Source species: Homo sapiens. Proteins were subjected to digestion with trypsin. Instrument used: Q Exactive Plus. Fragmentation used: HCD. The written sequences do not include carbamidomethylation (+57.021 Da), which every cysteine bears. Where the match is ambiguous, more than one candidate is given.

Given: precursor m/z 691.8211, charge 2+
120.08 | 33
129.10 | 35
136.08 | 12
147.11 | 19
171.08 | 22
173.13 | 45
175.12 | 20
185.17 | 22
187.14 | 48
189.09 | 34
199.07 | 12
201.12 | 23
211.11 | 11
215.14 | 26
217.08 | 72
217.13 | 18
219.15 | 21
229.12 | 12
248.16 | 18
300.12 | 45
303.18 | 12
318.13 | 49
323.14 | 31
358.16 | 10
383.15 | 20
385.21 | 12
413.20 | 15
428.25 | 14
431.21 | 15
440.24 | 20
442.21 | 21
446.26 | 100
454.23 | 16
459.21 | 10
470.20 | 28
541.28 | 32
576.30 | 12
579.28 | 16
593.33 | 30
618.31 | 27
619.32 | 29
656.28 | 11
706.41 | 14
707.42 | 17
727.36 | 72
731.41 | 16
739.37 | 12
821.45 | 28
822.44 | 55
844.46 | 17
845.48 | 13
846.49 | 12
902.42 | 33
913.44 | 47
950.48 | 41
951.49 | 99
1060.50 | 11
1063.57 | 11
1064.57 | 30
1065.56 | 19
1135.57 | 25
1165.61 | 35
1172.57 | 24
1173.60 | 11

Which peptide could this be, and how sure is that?
  (pyro)-QNPFWWTHQR - 99%

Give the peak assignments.
727.36: y_5; 913.44: y_6; 120.08: Imm-F; 541.28: y_4; 323.14: b_3; 470.20: b_4; 442.21: a_4; 175.12: y_1; 440.24: y_3; 579.28: y_8^2; 303.18: y_2; 656.28: b_5; 1060.50: y_7

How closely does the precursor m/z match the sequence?
Theoretical m/z = 691.8231, thus error = -2.9 ppm.

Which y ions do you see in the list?
y1, y2, y3, y4, y5, y6, y7 and y8.

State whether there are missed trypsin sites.
It has none.